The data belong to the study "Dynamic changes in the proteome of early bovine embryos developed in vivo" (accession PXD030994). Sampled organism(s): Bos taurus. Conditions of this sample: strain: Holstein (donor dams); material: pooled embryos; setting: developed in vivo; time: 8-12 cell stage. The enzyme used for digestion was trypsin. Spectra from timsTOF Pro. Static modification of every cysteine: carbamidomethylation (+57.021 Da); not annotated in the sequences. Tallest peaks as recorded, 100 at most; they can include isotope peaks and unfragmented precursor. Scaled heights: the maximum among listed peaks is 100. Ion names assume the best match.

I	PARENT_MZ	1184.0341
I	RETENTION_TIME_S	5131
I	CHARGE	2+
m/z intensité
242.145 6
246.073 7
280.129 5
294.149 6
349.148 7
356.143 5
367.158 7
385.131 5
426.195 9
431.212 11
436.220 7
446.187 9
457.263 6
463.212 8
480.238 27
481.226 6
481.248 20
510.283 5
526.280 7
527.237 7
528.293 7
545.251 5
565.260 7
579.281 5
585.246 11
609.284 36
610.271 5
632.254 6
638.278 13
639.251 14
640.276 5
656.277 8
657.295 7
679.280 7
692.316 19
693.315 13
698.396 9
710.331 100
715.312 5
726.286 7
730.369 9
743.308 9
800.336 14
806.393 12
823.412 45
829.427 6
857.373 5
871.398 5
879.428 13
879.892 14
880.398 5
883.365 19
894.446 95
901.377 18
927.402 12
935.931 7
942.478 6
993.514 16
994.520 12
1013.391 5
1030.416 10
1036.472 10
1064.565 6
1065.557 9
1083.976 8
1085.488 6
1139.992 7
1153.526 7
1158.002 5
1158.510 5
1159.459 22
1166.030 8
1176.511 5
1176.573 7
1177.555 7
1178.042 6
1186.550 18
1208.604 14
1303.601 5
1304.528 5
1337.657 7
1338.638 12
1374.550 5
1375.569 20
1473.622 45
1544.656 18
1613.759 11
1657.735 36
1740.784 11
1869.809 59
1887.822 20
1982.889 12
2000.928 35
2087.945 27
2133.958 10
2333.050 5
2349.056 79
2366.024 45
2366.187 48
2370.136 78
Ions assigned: AVA internal at 242.145; y2 at 280.129; y3-H2O at 349.148; PEE internal at 356.143; y3 at 367.158; TELS internal at 431.212; LTEL internal at 457.263; y4-NH3 at 463.212; y4 at 480.238; b5 at 585.246; y5 at 609.284; b6-H2O at 638.278; b6-NH3 at 639.251; b6 at 656.277; y6-H2O at 692.316; y6-H2O isotope at 693.315; y6 at 710.331; b7-NH3 at 726.286; b7 at 743.308; b8 at 800.336; y7-NH3 at 806.393; y7 at 823.412; b9-H2O at 883.365; y8 at 894.446; b9 at 901.377; y9 at 993.514; y9 isotope at 994.520; b10-NH3 at 1013.391; b10 at 1030.416; y10 at 1064.565; b11 at 1159.459; y12 at 1208.604; y13 at 1337.657; b14 at 1374.550; b15 at 1473.622; b16 at 1544.656; b17 at 1657.735; b18-H2O at 1740.784; b19-H2O at 1869.809; b19 at 1887.822; b20-H2O at 1982.889; b20 at 2000.928; b21 at 2087.945
Proposed peptides:
1. QTPEEASGTEEGSAVALTELSNF [firm]
Formula: C99H155N25O42
Precursor error: -9.5 ppm
Explained intensity: 57%
Bonds covered: 16 of 22
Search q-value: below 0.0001
Organism: Bos taurus
Order not shown by the fragments: Q1-E5, G12-S13, N22-F23